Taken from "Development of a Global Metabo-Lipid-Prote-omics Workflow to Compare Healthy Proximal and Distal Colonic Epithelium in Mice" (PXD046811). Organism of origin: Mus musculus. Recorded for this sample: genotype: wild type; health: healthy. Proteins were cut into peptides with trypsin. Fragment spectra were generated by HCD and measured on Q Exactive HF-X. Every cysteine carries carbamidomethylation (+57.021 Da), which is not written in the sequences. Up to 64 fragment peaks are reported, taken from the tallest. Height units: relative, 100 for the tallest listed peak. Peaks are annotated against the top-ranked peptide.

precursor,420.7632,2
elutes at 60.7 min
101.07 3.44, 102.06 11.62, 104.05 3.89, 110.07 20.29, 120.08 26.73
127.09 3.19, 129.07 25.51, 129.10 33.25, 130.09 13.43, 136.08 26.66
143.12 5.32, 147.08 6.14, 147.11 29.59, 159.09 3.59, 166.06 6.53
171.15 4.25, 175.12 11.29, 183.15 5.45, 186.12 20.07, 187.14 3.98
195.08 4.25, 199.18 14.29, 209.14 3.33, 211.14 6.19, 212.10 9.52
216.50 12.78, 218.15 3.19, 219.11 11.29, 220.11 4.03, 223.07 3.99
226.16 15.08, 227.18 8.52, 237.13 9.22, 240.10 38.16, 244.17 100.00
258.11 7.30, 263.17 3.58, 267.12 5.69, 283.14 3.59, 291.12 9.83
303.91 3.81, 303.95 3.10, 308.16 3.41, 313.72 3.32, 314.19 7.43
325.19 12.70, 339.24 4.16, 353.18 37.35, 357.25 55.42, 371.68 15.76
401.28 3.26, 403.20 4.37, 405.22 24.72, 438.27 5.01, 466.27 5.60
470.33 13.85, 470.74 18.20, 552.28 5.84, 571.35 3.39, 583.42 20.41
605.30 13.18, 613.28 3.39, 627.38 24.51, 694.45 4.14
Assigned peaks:
  147.11 y1+
  244.17 y2+
  357.25 y3+
  470.33 y4+
  583.42 y5+
  258.11 b2+
  129.10 y1-H2O+
  130.09 y1-NH3+
  226.16 y2-H2O+
  339.24 y3-H2O+
  694.45 y6-NH3+
  240.10 b2-H2O+
  353.18 b3-H2O+
  466.27 b4-H2O+
  102.06 a1+
  183.15 internal-LP-CO
  199.18 internal-LI-CO
  211.14 internal-LP
  227.18 internal-LI
  101.07 imm Q
Shortlist:
  EQLILPK (99%)
Chemical formula: C39H69N9O11 | Calculated mass: 839.5117 Da | Precursor error: +0.2 ppm | Backbone bonds with an ion: 5 of 6 | Source protein: Harmonin (Ush1c, Q9ES64) | Species: Mus musculus | Measured neutral mass: 839.512 Da